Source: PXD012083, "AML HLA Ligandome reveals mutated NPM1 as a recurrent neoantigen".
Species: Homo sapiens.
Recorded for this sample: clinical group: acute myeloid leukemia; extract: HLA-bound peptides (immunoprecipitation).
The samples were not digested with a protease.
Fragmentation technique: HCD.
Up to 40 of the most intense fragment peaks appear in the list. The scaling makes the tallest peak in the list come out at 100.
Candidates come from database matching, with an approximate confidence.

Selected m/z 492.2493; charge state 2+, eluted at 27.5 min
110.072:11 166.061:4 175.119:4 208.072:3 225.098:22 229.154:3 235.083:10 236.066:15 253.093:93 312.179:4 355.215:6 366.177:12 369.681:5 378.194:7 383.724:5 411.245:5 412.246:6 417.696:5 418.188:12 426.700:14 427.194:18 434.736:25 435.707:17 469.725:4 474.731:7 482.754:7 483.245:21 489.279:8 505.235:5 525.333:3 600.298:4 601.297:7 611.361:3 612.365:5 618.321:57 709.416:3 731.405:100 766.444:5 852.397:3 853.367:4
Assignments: 110.072 imm(H), 225.098 a2, 235.083 b2-H2O, 253.093 b2, 366.177 b3, 369.681 b6(2+), 417.696 b7-H2O(2+), 418.188 b7-NH3(2+), 426.700 b7(2+), 434.736 y7(2+), 483.245 precursor-H2O(2+), 489.279 y4, 601.297 y5-NH3, 618.321 y5, 731.405 y6, 852.397 b7
Proposed peptides: {"DHIERSNL": 0.99}
Theoretical neutral mass: 982.4832 Da
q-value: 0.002
Protein match: Ubiquitin-like modifier-activating enzyme 7 (UBA7, P41226)
Position in protein: 470-477
Taxon: Homo sapiens
Order not shown by the fragments: R5-S6